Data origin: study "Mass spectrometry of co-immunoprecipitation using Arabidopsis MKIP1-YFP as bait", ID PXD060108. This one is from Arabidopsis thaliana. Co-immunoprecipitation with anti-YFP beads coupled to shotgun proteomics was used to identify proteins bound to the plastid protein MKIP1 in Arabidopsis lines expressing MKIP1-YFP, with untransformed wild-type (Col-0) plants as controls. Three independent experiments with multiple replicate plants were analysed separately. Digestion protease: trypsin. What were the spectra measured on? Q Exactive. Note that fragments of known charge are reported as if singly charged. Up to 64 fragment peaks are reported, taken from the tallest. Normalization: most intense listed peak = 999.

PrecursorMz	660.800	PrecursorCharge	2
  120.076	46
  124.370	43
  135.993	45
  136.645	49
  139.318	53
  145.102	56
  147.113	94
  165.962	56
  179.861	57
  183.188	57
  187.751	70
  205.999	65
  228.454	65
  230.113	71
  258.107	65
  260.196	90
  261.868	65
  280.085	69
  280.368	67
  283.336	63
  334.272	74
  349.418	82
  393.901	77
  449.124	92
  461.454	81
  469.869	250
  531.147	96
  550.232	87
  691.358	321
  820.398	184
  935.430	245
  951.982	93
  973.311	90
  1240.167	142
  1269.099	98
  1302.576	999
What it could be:
* QEQDESQSELK [99%]
Molecular formula: C52H85N15O25; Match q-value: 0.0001; Order not shown by the fragments: Q1-E2, S6-E9
Identified fragments:
y1	147.113
a2	230.113
b2	258.107
y2	260.196
y6	691.358
y7	820.398
y8	935.430